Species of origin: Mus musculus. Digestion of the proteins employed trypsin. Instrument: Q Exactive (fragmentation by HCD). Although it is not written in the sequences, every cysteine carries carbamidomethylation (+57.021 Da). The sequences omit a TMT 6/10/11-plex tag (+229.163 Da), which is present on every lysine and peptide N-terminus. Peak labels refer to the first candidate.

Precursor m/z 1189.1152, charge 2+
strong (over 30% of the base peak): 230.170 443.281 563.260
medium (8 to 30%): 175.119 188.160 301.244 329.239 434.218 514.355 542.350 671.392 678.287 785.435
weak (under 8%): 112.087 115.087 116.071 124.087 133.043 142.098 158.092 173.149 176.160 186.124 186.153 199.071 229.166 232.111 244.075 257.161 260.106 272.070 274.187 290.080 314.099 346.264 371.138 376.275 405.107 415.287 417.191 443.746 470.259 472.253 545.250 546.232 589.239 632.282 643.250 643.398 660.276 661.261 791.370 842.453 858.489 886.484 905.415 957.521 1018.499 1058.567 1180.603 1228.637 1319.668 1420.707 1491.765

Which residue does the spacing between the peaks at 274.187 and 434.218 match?
The match is cysteine (C) with carbamidomethylation: gap 160.031, residue mass 160.031.

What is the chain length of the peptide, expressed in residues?
Its length is 19 residues.

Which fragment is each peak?
y(1) (175.119), y(2) (274.187), y(3) (434.218), y(4) (563.260), y(5) (678.287), y(6) (791.370), y(7) (905.415), y(8) (1018.499), y(11) (1319.668), y(12) (1420.707), b(1) (329.239), b(2) (443.281), b(3) (542.350), b(4) (671.392), b(5) (785.435), b(6) (886.484), b(7) (957.521), b(8) (1058.567), y(1)-NH3 (158.092), y(2)-NH3 (257.161), y(3)-NH3 (417.191), y(4)-H2O (545.250), y(4)-NH3 (546.232), y(5)-H2O (660.276), y(5)-NH3 (661.261), b(10)-H2O (1228.637), a(1) (301.244), a(2) (415.287), a(3) (514.355), a(4) (643.398), a(6) (858.489), p-NH3++ (1180.603), internal-CV-CO (232.111), internal-CV (260.106), internal-EC-H2O (272.070), internal-EC (290.080), internal-N(deam)EC (405.107), immonium R-NH3 (112.087), immonium C(cam) (133.043), intact tag (230.170)

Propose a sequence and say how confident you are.
VNVENTATSTILNIN(deam)ECVR
Match confidence: 99%